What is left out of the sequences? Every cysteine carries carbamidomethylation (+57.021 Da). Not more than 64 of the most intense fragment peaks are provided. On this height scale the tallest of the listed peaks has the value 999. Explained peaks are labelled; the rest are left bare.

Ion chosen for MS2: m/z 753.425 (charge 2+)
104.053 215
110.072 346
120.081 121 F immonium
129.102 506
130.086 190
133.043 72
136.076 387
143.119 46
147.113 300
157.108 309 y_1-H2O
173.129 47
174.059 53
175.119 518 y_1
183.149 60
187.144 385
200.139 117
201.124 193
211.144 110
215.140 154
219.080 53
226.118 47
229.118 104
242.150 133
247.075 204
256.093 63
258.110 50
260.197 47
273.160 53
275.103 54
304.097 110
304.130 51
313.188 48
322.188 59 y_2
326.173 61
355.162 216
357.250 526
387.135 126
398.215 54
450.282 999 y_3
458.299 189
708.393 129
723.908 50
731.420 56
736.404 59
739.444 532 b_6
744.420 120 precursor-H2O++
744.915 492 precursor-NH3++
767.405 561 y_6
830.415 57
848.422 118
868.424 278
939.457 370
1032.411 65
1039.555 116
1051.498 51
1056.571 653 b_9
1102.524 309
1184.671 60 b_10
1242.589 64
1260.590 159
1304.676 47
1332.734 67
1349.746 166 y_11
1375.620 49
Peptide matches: {"RQLLLDTTDKFR": 0.90}
Modifications: none
Molecular formula: C66H112N20O20
Explained intensity: 38%
Cleavages seen: 5 of 11
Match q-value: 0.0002
Organism: Mus musculus
Residues the ladder does not order: Q2-D6, T7-D9

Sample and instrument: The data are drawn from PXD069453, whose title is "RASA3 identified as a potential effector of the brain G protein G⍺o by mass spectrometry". The material is from Mus musculus. The study asks whether activated Gαo directly binds effector proteins in the brain. Gαo complexes were immunopurified from mouse brain lysates pretreated with GDP or GTPγS, with control IgG immunoprecipitations as negative controls, in triplicate, and analysed by LC-MS/MS to find proteins enriched with active Gαo. Experimental condition: material: whole brain lysate immunoprecipitate; treatment: control IgG IP; extract: gel plug in-gel tryptic digest. Peptides were produced with trypsin as the protease. Spectra were recorded on Q Exactive Plus using HCD fragmentation.